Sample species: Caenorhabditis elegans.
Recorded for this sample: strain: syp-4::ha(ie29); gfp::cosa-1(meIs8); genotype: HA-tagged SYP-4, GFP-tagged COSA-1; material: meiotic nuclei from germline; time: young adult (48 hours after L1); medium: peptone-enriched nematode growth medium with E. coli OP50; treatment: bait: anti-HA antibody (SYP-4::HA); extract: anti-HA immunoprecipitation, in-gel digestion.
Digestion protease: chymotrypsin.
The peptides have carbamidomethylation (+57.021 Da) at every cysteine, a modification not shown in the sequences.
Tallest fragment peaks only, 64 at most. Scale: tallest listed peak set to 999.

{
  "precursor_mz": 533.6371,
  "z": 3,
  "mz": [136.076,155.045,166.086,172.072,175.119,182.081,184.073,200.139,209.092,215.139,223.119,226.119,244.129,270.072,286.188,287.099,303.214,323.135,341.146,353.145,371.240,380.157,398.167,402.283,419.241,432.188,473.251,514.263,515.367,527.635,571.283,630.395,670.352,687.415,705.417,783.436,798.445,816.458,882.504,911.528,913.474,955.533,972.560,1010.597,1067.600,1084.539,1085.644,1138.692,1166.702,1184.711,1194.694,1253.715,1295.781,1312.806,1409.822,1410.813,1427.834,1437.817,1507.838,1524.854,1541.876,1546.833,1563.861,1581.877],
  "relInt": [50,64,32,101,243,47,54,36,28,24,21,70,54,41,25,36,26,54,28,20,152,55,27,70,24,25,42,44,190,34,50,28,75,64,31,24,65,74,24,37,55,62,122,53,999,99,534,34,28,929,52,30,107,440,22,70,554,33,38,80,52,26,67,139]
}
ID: GNDKVIREGDIVKR, very strong
Modifications: none
Chemical formula: C67H119N23O22
Precursor error: -0.3 ppm
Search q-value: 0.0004
Protein match: ATP synthase subunit alpha, mitochondrial (atp-1, Q9XXK1)
Protein's organism: Caenorhabditis elegans
Measured neutral mass: 1597.889 Da
Cleavage: one end was not made by the enzyme
Stretches of unproven order: none
Matched peaks:
155.045	b2-17
172.072	b2
175.119	y1
244.129	internal DK
270.072	b3-17
286.188	y2-17
287.099	b3
303.214	y2
398.167	b4-17
402.283	y3
514.263	b5
515.367	y4
527.635	precursor-18^3
630.395	y5
687.415	y6
705.417	y12-18^2
798.445	y7-18
816.458	y7
955.533	y8-17
972.560	y8
1084.539	b10
1085.644	y9
1166.702	y10-18
1184.711	y10
1295.781	y11-17
1312.806	y11
1409.822	y12-18
1410.813	y12-17
1427.834	y12
1524.854	y13-17
1541.876	y13